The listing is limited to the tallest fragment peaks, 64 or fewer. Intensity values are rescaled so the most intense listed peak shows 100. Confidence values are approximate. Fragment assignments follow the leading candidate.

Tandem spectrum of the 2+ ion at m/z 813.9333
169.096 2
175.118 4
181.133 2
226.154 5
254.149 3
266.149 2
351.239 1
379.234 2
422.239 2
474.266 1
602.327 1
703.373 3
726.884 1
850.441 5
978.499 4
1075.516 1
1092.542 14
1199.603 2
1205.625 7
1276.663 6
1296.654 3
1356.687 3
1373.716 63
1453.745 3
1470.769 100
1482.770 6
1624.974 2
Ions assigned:
- y1 +R, 175.118
- y4 +ALD, 474.266
- y5 +Q, 602.327
- y6 +T, 703.373
- y7 +F, 850.441
- y8 +Q, 978.499
- y9 +N, 1092.542
- y10 +I, 1205.625
- y11 +A, 1276.663
- y12 +P, 1373.716
- y13 +P, 1470.769
- b2 +[Carbamidomethyl]-VP, 254.149
- b4 +PA, 422.239
- y9-NH3, 1075.516
- y12-NH3, 1356.687
- y13-NH3, 1453.745
- y13-H2O^2+, 726.884
- a2, 226.154
- internal PA, 169.096
- internal PPA, 266.149
- internal PPAI, 379.234
Hits:
1. [Carbamidomethyl]-VPPAINQFTQALDR | 85%
2. other | 15%
PTMs: carbamidomethylation on the N-terminus
Molecular formula: C72H115N21O22
Calculated mass: 1625.8526 Da
Precursor mass error: -0.3 ppm
Bonds covered: 11 of 13
Residues the ladder does not order: A11-D13

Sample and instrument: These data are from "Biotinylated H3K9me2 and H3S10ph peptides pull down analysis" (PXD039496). The biological source of the sample is Mus musculus. Experimental condition: strain: EGFP-SSC cell line; material: spermatogonial stem cell lysate; treatment: H3S10ph peptide bait; time: 48 h differentiation co-culture; extract: biotin-streptavidin peptide pull-down, on-bead digest. Protein digestion was performed with trypsin. Acquisition instrument: Orbitrap Fusion Lumos. The peak lists were processed by MaxQuant, which moves fragments of known charge to their 1+ m/z.